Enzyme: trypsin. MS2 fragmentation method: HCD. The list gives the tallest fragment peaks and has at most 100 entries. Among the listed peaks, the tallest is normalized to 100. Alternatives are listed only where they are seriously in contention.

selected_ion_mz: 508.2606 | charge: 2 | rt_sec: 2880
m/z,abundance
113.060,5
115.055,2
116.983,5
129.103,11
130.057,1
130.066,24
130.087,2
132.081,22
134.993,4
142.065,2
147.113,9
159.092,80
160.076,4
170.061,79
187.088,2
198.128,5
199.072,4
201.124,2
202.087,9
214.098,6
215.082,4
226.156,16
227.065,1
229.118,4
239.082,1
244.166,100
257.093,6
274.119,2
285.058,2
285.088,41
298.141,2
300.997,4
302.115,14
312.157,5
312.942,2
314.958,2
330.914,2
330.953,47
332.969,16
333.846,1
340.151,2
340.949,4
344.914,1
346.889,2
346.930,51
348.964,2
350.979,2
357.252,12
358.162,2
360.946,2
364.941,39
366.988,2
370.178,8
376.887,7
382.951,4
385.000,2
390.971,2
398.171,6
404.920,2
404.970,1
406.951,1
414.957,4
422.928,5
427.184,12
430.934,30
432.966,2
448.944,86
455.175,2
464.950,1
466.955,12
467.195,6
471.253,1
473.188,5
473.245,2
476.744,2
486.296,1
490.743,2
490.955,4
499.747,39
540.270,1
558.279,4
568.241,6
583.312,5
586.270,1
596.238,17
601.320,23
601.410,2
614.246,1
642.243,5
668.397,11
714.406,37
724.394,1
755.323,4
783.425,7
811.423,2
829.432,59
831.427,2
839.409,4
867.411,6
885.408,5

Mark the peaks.
y(1) +K 147.11; y(2) +P 244.17; y(3) +L 357.25; y(4) +E 486.30; y(5) +D 601.32; y(6) +L 714.41; y(7) +N(deam) 829.43; b(2) +WN(deam) 302.12; y(1)-H2O 129.10; y(1)-NH3 130.09; y(2)-H2O 226.16; y(5)-H2O 583.31; y(7)-H2O 811.42; b(2)-NH3 285.09; b(3)-NH3 398.17; b(5)-NH3 642.24; b(6)-NH3 755.32; a(2) 274.12; precursor-NH3^2 499.75; LDE-H2O internal 340.15; LDE internal 358.16; N(deam)LDE internal 473.19; imm. W 159.09

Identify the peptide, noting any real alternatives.
WN(deam)LDELPK
Certainty: 0.99
Competing matches: none found

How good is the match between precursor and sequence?
Calculated m/z 508.2584 implies an error of +4.4 ppm.

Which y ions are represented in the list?
y1, y2, y3, y4, y5, y6 and y7.